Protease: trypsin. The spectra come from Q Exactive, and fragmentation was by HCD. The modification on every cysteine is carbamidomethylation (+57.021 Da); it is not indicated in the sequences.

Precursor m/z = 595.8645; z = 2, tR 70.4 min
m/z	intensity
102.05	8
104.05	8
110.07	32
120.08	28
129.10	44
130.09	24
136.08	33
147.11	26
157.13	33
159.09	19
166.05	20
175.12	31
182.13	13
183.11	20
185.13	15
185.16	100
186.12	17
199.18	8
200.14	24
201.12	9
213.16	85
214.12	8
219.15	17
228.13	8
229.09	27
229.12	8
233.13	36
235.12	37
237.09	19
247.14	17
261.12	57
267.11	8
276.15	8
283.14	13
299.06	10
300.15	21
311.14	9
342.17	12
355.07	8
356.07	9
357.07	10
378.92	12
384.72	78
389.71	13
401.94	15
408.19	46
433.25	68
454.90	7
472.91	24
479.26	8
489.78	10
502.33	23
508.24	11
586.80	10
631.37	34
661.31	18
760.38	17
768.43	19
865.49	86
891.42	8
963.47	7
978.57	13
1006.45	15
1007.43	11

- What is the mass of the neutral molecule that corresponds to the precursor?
  Using (m/z − 1.00728) × 2, the mass is 1189.714 Da.

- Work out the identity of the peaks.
  175.12: y1 +R, 502.33: y4 +TIL, 631.37: y5 +E, 768.43: y6 +H, 384.72: y6^2, 865.49: y7 +P, 433.25: y7^2, 978.57: y8 +L, 489.78: y8^2, 213.16: b2 +VI, 185.16: a2, 102.05: imm E, 110.07: imm H

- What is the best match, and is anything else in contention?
  VILPHETILR 99%

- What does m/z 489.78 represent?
  m/z 489.78 = y8^2; the last 8 residues (LPHETILR), charge 2+.